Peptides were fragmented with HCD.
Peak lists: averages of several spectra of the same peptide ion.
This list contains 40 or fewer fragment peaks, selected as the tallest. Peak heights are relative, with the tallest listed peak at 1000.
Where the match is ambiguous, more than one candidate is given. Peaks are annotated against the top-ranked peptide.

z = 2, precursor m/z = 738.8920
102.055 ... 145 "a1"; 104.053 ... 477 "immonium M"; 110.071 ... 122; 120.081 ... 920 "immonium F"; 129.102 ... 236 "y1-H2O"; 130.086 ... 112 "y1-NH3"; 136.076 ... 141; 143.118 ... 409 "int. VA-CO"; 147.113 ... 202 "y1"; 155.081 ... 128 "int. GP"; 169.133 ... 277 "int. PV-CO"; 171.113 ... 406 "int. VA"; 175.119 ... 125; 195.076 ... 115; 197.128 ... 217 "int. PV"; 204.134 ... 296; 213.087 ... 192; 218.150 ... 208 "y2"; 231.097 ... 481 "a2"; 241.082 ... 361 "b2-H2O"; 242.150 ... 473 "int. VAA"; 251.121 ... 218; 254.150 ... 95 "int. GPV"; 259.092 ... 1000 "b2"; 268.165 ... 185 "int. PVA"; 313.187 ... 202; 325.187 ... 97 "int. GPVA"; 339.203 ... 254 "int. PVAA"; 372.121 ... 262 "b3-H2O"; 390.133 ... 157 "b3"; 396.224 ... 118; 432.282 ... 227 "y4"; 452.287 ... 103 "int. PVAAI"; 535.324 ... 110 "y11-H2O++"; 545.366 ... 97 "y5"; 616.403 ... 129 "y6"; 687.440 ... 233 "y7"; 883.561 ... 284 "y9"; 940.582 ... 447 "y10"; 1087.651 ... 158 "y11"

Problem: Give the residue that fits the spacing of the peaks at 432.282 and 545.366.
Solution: Observed 113.084, residue mass 113.084, matched to leucine or isoleucine (L/I).

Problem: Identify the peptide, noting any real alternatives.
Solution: EEMFGPVAAITIAK (0.99)

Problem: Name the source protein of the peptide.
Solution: Succinate semialdehyde dehydrogenase [NAD(P)+] Sad (sad, P76149), residues 364 to 377.